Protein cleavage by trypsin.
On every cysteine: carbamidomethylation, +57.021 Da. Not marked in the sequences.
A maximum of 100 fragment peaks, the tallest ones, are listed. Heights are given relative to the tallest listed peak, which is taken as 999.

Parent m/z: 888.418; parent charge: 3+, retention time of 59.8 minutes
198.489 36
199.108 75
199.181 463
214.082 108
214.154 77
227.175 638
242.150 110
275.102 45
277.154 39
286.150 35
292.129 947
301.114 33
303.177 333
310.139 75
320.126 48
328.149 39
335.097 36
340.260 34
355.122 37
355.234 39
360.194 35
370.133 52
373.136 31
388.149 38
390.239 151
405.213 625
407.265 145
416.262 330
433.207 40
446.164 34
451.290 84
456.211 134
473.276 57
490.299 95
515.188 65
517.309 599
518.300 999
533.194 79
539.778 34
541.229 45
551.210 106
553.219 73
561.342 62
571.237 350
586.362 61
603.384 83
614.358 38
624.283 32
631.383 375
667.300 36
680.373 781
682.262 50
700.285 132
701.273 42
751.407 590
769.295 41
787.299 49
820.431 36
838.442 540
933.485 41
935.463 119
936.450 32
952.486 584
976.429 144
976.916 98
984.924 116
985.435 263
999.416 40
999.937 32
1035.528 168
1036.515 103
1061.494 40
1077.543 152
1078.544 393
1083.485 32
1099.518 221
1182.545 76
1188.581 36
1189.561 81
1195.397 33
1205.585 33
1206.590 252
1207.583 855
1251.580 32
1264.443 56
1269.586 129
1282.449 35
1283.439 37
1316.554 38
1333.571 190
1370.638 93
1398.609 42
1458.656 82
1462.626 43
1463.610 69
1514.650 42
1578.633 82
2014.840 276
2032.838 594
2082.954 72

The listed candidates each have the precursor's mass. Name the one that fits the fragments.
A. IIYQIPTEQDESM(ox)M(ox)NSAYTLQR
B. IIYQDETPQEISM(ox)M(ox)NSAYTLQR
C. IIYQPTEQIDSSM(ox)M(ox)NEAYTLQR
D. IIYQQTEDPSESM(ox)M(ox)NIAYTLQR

Answer: A

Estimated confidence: 99%
Peak labels: y2 303.177; y3 416.262; y4 517.309; y5 680.373; y6 751.407; y7 838.442; y8 952.486; y9 1099.518; y11 1333.571; y11++ 667.300; y12 1462.626; y17 2032.838; b2 227.175; b3 390.239; b4 518.300; b5 631.383; y2-NH3 286.150; y7-H2O 820.431; y8-NH3 935.463; y9-CH4SO 1035.528; y11-CH4SO 1269.586; y11-NH3 1316.554; y17-H2O 2014.840; b5-NH3 614.358; a2 199.181; a4 490.299; a5 603.384; int. PT 199.108; int. QI-CO 214.154; int. QI 242.150; int. IY 277.154; int. YQ 292.129; int. PTE-H2O 310.139; int. PTE 328.149; int. EQD-H2O 355.122; int. EQD 373.136; int. IYQ 405.213; int. PTEQ 456.211; int. PTEQD 571.237